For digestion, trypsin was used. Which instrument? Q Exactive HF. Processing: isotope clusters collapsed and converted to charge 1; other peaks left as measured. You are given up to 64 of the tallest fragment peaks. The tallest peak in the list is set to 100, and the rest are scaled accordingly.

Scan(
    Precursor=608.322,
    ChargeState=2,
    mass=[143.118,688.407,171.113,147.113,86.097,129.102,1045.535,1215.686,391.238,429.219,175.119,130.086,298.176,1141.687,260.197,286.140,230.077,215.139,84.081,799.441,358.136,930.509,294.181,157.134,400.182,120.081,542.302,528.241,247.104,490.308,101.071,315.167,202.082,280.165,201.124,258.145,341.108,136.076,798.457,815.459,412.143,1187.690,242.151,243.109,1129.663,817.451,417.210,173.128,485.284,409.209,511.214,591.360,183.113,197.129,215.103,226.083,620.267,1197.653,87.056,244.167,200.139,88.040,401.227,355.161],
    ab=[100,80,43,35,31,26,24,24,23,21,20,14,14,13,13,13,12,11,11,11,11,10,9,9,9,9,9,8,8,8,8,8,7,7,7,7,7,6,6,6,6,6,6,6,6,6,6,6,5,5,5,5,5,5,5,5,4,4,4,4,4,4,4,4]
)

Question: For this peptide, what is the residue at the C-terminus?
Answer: Lysine (K).

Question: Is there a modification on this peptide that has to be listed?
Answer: No, nothing to report.

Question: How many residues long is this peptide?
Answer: A total of 11 residues.

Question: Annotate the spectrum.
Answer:
imm(K-17) 84.081
imm(L/I) 86.097
imm(N) 87.056
imm(D) 88.040
imm(Q) 101.071
y1-18 129.102
y1-17 130.086
a2 143.118
y1 147.113
b2 171.113
internal-TV-28 173.128
internal-TV-18 183.113
internal-TV 201.124
internal-DN-28 202.082
internal-VD 215.103
internal-DN 230.077
internal-NQ 243.109
a3 258.145
y2 260.197
internal-PTV-18 280.165
b3 286.140
internal-PTV 298.176
internal-DNQ 358.136
y3 391.238
b4 400.182
internal-PTVM 429.219
y4 490.308
b5-17 511.214
b5 528.241
internal-PTVMI 542.302
y6 688.407
y7-18 798.457
y7-17 799.441
y8 930.509
y9 1045.535

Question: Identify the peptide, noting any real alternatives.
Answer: AVDNQPTVMIK
Posterior probability: 99%
Other contenders: none close

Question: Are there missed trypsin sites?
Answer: None were missed.

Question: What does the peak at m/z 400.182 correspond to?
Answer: The peak at m/z 400.182 is assigned to b4, which represents the first 4 residues (AVDN), charge 1+.

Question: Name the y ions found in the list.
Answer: y1, y2, y3, y4, y6, y8 and y9.